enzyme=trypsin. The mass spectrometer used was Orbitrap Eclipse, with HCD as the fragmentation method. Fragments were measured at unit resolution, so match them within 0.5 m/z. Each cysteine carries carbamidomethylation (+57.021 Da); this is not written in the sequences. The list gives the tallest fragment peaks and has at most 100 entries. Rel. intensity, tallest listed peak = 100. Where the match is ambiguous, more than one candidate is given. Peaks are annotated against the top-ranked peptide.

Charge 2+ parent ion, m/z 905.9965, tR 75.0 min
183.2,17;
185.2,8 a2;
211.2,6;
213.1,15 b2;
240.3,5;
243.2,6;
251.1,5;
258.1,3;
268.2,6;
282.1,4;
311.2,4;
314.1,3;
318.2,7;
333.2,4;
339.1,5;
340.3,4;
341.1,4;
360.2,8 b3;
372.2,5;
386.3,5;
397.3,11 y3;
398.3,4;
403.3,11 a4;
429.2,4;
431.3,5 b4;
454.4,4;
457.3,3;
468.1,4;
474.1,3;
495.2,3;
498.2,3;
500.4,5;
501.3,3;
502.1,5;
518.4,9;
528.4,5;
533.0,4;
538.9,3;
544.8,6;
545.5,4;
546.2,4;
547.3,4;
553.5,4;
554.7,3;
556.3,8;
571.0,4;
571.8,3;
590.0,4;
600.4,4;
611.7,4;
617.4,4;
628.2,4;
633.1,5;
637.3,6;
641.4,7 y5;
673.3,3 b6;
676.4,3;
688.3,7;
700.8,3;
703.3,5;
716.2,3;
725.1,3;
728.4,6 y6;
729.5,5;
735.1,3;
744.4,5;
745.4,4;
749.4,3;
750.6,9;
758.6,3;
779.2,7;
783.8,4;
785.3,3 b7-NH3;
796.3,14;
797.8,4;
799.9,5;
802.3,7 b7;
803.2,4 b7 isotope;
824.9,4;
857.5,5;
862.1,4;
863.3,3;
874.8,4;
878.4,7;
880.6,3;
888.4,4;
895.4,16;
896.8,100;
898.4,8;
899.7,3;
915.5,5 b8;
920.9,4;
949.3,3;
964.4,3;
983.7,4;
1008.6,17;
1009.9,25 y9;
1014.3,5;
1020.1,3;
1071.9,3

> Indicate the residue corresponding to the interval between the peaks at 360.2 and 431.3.
The match is alanine (A): gap 71.1, residue mass 71.0.

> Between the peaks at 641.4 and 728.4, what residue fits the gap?
Peak-to-peak difference 87.0; matches serine (S), residue mass 87.0.

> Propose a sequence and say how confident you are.
#1 VLFANQEIPASPFHIK (prob. 0.99)

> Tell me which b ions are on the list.
b2, b3, b4, b6, b7 and b8.

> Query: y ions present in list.
y3, y5, y6 and y9.

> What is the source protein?
Filamin-C (Flnc, Q8VHX6), residues 846 to 861.

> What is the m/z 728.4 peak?
The peak at m/z 728.4 is y6: the last 6 residues (SPFHIK), charge 1+.